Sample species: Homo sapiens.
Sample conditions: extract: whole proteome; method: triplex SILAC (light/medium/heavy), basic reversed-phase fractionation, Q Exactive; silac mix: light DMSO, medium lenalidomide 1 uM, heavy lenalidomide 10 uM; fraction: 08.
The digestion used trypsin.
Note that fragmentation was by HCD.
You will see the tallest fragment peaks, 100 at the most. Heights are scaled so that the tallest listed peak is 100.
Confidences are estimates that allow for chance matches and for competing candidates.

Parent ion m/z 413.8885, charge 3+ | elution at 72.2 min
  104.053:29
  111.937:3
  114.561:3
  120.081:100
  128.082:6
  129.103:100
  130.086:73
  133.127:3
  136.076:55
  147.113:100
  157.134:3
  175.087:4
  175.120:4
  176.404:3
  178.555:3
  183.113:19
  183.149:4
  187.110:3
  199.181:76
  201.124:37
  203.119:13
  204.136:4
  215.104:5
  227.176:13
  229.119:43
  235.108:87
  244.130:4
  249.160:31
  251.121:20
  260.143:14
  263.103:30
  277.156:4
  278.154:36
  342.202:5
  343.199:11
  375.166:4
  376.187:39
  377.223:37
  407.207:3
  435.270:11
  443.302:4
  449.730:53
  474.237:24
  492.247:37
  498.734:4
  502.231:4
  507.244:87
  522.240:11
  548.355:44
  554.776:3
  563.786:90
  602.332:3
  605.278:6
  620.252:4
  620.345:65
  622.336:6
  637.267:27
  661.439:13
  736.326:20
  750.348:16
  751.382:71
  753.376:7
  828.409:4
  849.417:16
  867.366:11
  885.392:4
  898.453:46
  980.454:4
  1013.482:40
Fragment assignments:
147.113,y_1 +K
278.154,y_2 +M
377.223,y_3 +V
492.247,y_4 +D
620.345,y_5 +K
751.382,y_6 +M
898.453,y_7 +F
449.730,y_7^2
1013.482,y_8 +D
507.244,y_8^2
563.786,y_9^2 +L
227.176,b_2 +IL
342.202,b_3 +D
129.103,y_1-H2O
130.086,y_1-NH3
260.143,y_2-H2O
474.237,y_4-H2O
602.332,y_5-H2O
498.734,y_8-NH3^2
554.776,y_9-H2O^2
199.181,a_2
187.110,int(DV-CO)
201.124,int(LD-CO)
215.104,int(DV)
229.119,int(LD)
235.108,int(DF-CO)
244.130,int(KD)
263.103,int(DF)
343.199,int(KDV)
376.187,int(LDF)
522.240,int(DFMK)
104.053,immonium M
120.081,immonium F
Best hit: ILDFMKDVMK
Posterior probability: 99%
Mods: none; Theoretical neutral mass: 1238.6403 Da; Intensity explained: 78%; Bonds covered: 9 of 9; Protein match: Integrin alpha-L (ITGAL, P20701); Location: 175-184; Residues whose order the peaks leave open: none